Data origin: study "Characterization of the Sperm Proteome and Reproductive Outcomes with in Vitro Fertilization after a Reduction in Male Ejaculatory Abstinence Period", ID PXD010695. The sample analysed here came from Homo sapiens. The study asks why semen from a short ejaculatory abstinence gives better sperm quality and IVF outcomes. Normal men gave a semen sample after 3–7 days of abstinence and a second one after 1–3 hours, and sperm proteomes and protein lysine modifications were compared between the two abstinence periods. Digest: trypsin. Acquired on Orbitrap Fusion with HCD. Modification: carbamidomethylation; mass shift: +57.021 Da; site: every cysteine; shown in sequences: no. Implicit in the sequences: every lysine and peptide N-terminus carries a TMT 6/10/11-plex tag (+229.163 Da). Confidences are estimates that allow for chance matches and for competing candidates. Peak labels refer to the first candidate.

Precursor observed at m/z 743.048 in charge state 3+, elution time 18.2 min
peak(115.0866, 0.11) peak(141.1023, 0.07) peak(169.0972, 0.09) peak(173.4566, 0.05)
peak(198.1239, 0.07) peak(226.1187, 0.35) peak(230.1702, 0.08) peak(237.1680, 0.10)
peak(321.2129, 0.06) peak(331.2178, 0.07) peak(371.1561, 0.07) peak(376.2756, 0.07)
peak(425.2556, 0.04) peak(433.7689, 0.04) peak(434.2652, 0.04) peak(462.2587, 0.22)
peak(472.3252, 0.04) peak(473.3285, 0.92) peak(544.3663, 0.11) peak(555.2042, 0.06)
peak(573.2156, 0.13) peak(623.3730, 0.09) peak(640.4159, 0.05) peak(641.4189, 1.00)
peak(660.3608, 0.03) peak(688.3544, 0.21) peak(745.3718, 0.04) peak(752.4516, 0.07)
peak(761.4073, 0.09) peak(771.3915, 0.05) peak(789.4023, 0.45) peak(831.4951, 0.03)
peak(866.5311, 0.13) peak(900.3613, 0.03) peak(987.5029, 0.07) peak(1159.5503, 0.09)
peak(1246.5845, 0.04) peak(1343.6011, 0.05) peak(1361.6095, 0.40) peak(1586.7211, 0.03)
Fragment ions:
376.2756 y1 +K
473.3285 y2 +P
237.1680 y2++
544.3663 y3 +A
641.4189 y4 +P
321.2129 y4++
866.5311 y6 +PQ
433.7689 y6++
331.2178 b1 +T
462.2587 b2 +M
688.3544 b4 +PE
789.4023 b5 +T
987.5029 b7 +PT
1159.5503 b9 +GD
1246.5845 b10 +S
1361.6095 b11 +D
1586.7211 b13 +PQ
752.4516 y5-NH3
425.2556 y6-NH3++
771.3915 b5-H2O
1343.6011 b11-H2O
434.2652 a2
660.3608 a4
761.4073 a5
141.1023 PA-CO internal
169.0972 PA internal
198.1239 PQ-CO internal
226.1187 PQ internal
371.1561 PTGD internal
573.2156 PTGDSD internal
230.1702 cleaved tag
Best hit: TMPETPTGDSDPQPAPK
Conf.: high, 99%
Alternative assignments: none close
Mods: only the fixed ones
Theoretical neutral mass: 2226.1244 Da
Intensity explained: 91%
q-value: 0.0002
Protein: Sperm protein associated with the nucleus on the X chromosome B1 (SPANXB1, Q9NS25)
Residues: 30-46
Taxon: Homo sapiens
Precursor neutral mass: 2226.122 Da
Order not shown by the fragments: P3-E4, P6-T7, G8-D9, P12-Q13